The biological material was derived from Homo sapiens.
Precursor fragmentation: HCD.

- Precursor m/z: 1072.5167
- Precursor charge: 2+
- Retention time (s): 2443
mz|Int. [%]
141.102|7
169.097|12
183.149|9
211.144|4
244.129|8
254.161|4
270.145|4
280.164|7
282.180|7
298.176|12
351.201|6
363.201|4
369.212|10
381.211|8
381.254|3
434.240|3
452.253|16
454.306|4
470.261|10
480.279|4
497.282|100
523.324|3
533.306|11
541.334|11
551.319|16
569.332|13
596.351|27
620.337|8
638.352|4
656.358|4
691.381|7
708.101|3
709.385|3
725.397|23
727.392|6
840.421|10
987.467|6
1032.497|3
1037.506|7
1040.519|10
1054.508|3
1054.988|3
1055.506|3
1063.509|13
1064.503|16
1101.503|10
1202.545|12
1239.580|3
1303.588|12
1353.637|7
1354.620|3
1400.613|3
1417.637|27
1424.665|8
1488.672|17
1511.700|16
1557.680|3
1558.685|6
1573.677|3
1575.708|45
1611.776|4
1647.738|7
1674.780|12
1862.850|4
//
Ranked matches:
1. APLSTVSANTTNM[Oxidation]DEVPRPQ 99%
Modified residues: oxidation on M13
Chemical formula: C88H146N26O34S
Explained intensity: 83%
Source protein: Low density lipoprotein receptor adapter protein 1 (LDLRAP1, Q5SW96)
Protein positions: 221-240
Organism: Homo sapiens
Measured neutral mass: 2143.019 Da
Order taken from the database: A1-P2, P17-R18, P19-Q20
Peaks accounted for: 141.102: a2; 169.097: b2; 183.149: internal PL-CO; 211.144: internal PL; 244.129: y2; 254.161: internal PR; 280.164: internal PLS-H2O; 282.180: b3; 298.176: internal PLS; 351.201: b4-H2O; 369.212: b4; 452.253: b5-H2O; 470.261: b5; 497.282: y4; 541.334: a6; 551.319: b6-H2O; 569.332: b6; 596.351: y5; 638.352: b7-H2O; 656.358: b7; 709.385: b8-H2O; 725.397: y6; 727.392: b8; 840.421: y7; 987.467: y8; 1037.506: y9-CH4SO; 1040.519: parent-CH4SO 2+; 1063.509: parent-H2O 2+; 1101.503: y9; 1202.545: y10; 1303.588: y11; 1353.637: y12-CH4SO; 1400.613: y12-NH3; 1417.637: y12; 1488.672: y13; 1511.700: y14-CH4SO; 1557.680: y14-H2O; 1558.685: y14-NH3; 1575.708: y14; 1647.738: b16; 1674.780: y15; 1862.850: y17